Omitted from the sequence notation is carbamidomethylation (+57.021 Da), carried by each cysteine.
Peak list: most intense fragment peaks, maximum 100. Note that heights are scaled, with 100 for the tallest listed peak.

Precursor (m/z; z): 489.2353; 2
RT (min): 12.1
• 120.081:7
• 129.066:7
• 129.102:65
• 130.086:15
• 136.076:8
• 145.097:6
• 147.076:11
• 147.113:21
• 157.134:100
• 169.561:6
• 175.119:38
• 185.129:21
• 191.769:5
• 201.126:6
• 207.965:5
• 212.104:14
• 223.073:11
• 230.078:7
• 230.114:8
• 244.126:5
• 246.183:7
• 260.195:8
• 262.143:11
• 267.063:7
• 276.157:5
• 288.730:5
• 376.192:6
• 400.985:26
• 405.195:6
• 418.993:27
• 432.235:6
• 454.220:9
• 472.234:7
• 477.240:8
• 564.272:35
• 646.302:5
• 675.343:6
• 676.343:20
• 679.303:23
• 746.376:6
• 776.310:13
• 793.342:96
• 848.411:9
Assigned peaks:
mz,ion
157.134,a(2)
793.342,y(7)
175.119,y(1)
564.272,y(5)
679.303,y(6)
185.129,b(2)
776.310,y(7)-NH3
477.240,y(4)
230.078,internal ND
376.192,y(3)
What it could be:
  AINDSTNSR - 0.99
Modifications: none | Chemical formula: C37H64N14O17 | Calculated monoisotopic mass: 976.4574 Da | Mass error: -1.4 ppm | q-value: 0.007 | Precursor neutral mass: 976.456 Da | Order taken from the database: A1-I2, N7-S8

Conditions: The sample: organism: Turritopsis sp; material: early stolon; treatment: mechanical injury. The peptides result from digestion with trypsin. Fragmentation: HCD; instrument: LTQ Orbitrap.